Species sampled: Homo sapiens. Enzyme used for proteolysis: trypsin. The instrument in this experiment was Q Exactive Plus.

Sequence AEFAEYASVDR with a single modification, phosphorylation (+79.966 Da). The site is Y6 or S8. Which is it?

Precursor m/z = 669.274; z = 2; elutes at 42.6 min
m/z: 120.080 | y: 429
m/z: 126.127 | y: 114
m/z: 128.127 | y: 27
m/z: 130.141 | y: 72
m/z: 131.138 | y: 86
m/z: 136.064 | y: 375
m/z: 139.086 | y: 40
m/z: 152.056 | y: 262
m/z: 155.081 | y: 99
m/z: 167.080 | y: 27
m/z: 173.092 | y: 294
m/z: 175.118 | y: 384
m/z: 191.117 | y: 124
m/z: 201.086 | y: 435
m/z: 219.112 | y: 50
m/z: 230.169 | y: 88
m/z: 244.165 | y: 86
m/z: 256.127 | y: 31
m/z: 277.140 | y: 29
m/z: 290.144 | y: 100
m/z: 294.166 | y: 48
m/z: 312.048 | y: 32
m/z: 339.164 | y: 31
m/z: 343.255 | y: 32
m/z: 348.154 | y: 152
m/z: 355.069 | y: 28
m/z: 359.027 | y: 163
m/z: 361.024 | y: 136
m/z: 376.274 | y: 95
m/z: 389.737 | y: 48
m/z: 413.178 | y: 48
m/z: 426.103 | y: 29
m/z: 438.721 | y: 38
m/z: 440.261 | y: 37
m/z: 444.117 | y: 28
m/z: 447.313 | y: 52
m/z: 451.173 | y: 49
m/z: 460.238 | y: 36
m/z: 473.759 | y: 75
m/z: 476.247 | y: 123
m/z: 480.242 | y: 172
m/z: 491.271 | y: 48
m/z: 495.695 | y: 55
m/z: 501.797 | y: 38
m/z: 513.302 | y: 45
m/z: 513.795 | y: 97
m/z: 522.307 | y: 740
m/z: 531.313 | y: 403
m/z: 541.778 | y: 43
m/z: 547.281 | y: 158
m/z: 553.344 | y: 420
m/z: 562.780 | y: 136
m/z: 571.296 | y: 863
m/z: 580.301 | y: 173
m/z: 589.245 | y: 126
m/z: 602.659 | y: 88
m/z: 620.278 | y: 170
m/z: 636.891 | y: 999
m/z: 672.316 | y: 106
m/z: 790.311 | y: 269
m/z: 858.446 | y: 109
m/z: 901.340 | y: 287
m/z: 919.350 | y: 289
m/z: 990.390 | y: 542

y(4) at 476.247 and y(5) at 547.281 can be explained by Y6 but not by S8. The site is Y6, that is, AEFAEY(ph)ASVDR.

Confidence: firm, 99%
Fragment annotation:
175.118 → y(1)
290.144 → y(2)
476.247 → y(4)
547.281 → y(5)
790.311 → y(6)
919.350 → y(7)
990.390 → y(8)
495.695 → y(8)++
201.086 → b(2)
348.154 → b(3)
901.340 → y(7)-H2O
451.173 → y(7)-H2O++
173.092 → a(2)
620.278 → prec-H3PO4++
426.103 → int(AEY(ph)-H2O)
444.117 → int(AEY(ph))
120.080 → immonium F